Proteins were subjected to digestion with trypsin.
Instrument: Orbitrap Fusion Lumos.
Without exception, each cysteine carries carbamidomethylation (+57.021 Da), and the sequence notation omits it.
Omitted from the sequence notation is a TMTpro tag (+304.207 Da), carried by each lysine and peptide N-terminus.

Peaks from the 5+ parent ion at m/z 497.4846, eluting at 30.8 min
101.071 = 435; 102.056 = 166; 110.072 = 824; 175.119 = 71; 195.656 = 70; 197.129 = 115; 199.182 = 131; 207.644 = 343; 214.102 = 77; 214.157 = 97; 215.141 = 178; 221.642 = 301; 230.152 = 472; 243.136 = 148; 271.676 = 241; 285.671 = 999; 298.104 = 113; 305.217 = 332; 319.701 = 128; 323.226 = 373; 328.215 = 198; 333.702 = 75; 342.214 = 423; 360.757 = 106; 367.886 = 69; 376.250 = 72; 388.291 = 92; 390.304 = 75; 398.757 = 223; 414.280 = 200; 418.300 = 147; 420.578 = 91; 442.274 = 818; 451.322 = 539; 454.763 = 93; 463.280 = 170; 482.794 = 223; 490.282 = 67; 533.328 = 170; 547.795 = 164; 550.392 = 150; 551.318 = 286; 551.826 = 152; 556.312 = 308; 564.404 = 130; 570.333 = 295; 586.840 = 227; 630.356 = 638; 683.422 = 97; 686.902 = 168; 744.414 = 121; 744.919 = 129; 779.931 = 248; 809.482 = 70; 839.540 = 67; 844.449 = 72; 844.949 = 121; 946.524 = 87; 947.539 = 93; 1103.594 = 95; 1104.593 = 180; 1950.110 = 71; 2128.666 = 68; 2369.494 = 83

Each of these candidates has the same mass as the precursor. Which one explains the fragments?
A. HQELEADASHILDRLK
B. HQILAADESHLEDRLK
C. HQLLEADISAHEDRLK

It is C, HQLLEADISAHEDRLK.

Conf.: 0.99
Explained peaks:
* 451.32 = y1
* 564.40 = y2
* 360.76 = y3²⁺
* 482.79 = y5²⁺
* 551.32 = y6²⁺
* 367.89 = y6³⁺
* 586.84 = y7²⁺
* 630.36 = y8²⁺
* 420.58 = y8³⁺
* 686.90 = y9²⁺
* 744.41 = y10²⁺
* 779.93 = y11²⁺
* 844.45 = y12²⁺
* 442.27 = b1
* 221.64 = b1²⁺
* 570.33 = b2
* 285.67 = b2²⁺
* 683.42 = b3
* 342.21 = b3²⁺
* 398.76 = b4²⁺
* 463.28 = b5²⁺
* 556.31 = b7²⁺
* 947.54 = y5-NH3
* 333.70 = b3-NH3²⁺
* 454.76 = b5-NH3²⁺
* 490.28 = b6-NH3²⁺
* 547.80 = b7-NH3²⁺
* 414.28 = a1
* 215.14 = LE-CO internal
* 243.14 = LE internal
* 101.07 = immonium Q
* 102.06 = immonium E
* 110.07 = immonium H
* 305.22 = cleaved tag
* 744.92 = y10²⁺ isotope
* 844.95 = y12²⁺ isotope